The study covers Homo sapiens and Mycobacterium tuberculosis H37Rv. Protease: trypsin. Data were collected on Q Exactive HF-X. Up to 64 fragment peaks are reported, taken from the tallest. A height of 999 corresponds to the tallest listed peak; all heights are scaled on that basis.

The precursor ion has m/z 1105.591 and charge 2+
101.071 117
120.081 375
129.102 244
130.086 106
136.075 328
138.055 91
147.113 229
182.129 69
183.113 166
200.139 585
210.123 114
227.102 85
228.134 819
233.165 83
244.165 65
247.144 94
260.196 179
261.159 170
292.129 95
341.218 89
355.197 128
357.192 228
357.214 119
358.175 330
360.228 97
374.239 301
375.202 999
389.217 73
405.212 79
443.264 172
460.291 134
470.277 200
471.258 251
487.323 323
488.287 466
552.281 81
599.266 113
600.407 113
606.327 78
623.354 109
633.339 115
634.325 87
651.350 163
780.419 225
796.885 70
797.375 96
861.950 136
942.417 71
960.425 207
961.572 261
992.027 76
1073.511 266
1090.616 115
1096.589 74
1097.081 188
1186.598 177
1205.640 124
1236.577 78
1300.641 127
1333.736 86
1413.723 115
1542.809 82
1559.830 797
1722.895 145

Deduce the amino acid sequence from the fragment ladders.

The precursor m/z of 1105.591 at charge 2+ translates to a neutral mass of 2209.167 Da.

y series, read from the C-terminus, beginning at water plus a proton (19.018):
y1 147.113: +128.095 = K
y2 260.196: +113.083 = L/I
y3 374.239: +114.043 = N
y4 487.323: +113.084 = L/I
y5 600.407: +113.084 = L/I
y(n) 961.572: +361.165 = an unread stretch
y(n) 1090.616: +129.044 = E
y(n) 1205.640: +115.024 = D
y(n) 1333.736: +128.096 = K
y(n) 1559.830: +226.094 = a gap that could be E + P
y(n) 1722.895: +163.065 = Y
The gap from the last y ion to the whole peptide (MH+) is 487.28, which corresponds to an unread stretch

b-ion series, N-terminus onward, starting at 1.007 (a proton):
b2 228.134: +227.127 = a gap that could be A + R, or L/I + N, or Q + V
b3 375.202: +147.068 = F
b4 488.287: +113.085 = L/I
b5 651.350: +163.063 = Y

What the steps support is [227.127 Da]FLY[226.094 Da]KDE[361.165 Da]LLNLK; they leave the rest open. Read L as L or I.

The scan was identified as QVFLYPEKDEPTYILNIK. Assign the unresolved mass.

QV accounts for the 227.127 gap (calc. 227.127).
PE accounts for the 226.094 gap (calc. 226.095).
PTY accounts for the 361.165 gap (calc. 361.164).
The peptide's calculated mass is 2209.167 Da.

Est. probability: 99%
Peaks accounted for: 375.202 b3, 228.134 b2, 1559.830 y13, 200.139 a2, 488.287 b4, 120.081 Imm-F, 358.175 b3-NH3, 136.075 Imm-Y, 487.323 y4, 374.239 y3, 961.572 y8, 471.258 b4-NH3, 129.102 y1-H2O, 147.113 y1, 357.192 b3-H2O, 780.419 y13++, 470.277 b4-H2O, 1097.081 precursor-NH3++, 260.196 y2, 261.159 internal-FL, 651.350 b5, 1722.895 y14, 861.950 y14++, 460.291 a4, 355.197 internal-PEK, 1205.640 y10, 357.214 y3-NH3, 101.071 a1, 633.339 b5-H2O, 1090.616 y9, 210.123 b2-H2O, 600.407 y5, 599.266 internal-PEKDE, 623.354 a5, 130.086 y1-NH3, 360.228 internal-VFL, 797.375 b13-NH3++, 247.144 internal-VF, 341.218 internal-ILN, 634.325 b5-NH3, 1333.736 y11, 227.102 internal-PE, 233.165 internal-FL-CO, 1542.809 y13-NH3, 992.027 y16++, 1096.589 precursor-H2O++, 796.885 b13-H2O++